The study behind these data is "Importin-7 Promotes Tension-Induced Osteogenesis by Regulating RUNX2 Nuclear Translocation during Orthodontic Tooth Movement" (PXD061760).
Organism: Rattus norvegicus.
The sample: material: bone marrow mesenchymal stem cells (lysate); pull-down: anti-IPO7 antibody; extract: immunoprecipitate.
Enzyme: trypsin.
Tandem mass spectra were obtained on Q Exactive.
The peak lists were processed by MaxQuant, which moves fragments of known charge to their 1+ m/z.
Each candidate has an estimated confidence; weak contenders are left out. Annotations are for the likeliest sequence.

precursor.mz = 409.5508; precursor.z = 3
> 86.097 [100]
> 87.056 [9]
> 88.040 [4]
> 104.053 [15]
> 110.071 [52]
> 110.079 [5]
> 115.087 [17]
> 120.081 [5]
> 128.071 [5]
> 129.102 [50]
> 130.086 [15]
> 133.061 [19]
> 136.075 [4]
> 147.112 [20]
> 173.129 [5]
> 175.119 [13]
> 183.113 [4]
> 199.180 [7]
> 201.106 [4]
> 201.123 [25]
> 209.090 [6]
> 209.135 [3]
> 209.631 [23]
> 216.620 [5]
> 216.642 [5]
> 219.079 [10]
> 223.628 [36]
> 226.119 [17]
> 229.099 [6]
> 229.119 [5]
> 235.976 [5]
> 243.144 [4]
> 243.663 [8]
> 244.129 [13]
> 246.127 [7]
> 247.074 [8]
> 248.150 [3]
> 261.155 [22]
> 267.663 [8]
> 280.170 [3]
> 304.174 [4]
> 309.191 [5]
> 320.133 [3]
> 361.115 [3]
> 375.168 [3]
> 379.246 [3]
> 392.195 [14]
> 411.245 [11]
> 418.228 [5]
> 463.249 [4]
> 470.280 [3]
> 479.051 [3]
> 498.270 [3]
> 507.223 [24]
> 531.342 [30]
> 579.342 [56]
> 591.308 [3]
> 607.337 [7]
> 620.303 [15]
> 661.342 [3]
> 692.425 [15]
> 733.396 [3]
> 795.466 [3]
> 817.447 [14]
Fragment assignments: 86.097: imm. L/I | 87.056: imm. N | 88.040: imm. D | 104.053: imm. M | 110.071: imm. H | 129.102: y1-H2O | 130.086: y1-NH3 | 147.112: y1 | 201.106: internal PM-CO | 201.123: internal ID-CO | 219.079: internal DM-CO | 229.099: internal PM | 229.119: internal ID | 243.144: y2-H2O | 244.129: y2-NH3 | 247.074: internal DM | 248.150: b2-H2O | 261.155: y2 | 304.174: b5++ | 361.115: internal DMN | 375.168: y3-NH3 | 392.195: y3 | 418.228: b7++ | 470.280: internal KPML | 507.223: y4 | 579.342: a5 | 607.337: b5 | 620.303: y5 | 733.396: y6
Proposed sequence: HKPMLIDMNK (prob. 99%)
Modifications: none
Elemental formula: C53H91N15O14S2
Calculated monoisotopic mass: 1225.6311 Da
Precursor error: -0.5 ppm
Share of listed intensity explained: 62%
Cleavages seen: 6 of 9
From protein: Plectin (Plec, P30427)
Location: 343-352
Species: Rattus norvegicus
Precursor neutral mass: 1225.631 Da
Order not shown by the fragments: H1-M4